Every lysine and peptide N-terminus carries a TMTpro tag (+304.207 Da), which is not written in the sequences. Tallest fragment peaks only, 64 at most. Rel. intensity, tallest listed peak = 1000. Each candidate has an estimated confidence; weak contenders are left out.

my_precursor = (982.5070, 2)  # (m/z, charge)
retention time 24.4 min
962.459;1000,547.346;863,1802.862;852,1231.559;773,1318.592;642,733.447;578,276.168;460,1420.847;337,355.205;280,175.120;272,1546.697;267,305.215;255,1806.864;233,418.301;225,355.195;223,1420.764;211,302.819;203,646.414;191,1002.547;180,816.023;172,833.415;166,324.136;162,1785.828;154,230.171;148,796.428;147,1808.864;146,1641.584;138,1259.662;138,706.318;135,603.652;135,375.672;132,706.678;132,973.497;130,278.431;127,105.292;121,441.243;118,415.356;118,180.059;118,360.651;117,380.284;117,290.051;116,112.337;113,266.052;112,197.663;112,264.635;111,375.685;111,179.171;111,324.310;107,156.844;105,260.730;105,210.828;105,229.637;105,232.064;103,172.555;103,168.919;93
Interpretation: LEVSPGDEQSNVETR
Certainty: 99%
Mods: only the fixed ones | Theoretical neutral mass: 1962.9819 Da | Precursor mass error: +8.9 ppm | Intensity explained: 49% | Backbone bonds with an ion: 9 of 14 | From protein: Guanine nucleotide-binding protein-like 3 (Gnl3, Q8CI11) | Residues: 92-106 | Observed mass: 1962.999 Da | Stretches of unproven order: P5-D7, S10-E13
Ion assignments:
962.459;1000 [y8+],547.346;863 [b2+],1802.862;852 [?],1231.559;773 [y11+],1318.592;642 [y12+],733.447;578 [b4+],276.168;460 [y2+],1420.847;337 [?],355.205;280 [?],175.120;272 [y1+],1546.697;267 [y14+],305.215;255 [cleaved tag],1806.864;233 [?],418.301;225 [b1+],355.195;223 [?],1420.764;211 [?],302.819;203 [?],646.414;191 [b3+],1002.547;180 [b7+],816.023;172 [?],833.415;166 [y7+],324.136;162 [?],1785.828;154 [?],230.171;148 [?],796.428;147 [?],1808.864;146 [?],1641.584;138 [?],1259.662;138 [b9+],706.318;135 [?],603.652;135 [?],375.672;132 [?],706.678;132 [?],973.497;130 [precursor-H2O++],278.431;127 [?],105.292;121 [?],441.243;118 [?],415.356;118 [?],180.059;118 [?],360.651;117 [?],380.284;117 [?],290.051;116 [?],112.337;113 [?],266.052;112 [?],197.663;112 [?],264.635;111 [?],375.685;111 [?],179.171;111 [?],324.310;107 [?],156.844;105 [?],260.730;105 [?],210.828;105 [?],229.637;105 [?],232.064;103 [?],172.555;103 [?],168.919;93 [?]

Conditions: This sample is of Mus musculus origin. Sample details: run type: fraction series; material: white adipose tissue; fraction: basic pH reverse phase fraction 12. Proteolytic enzyme: trypsin. Instrument: Q Exactive HF; fragmentation: HCD.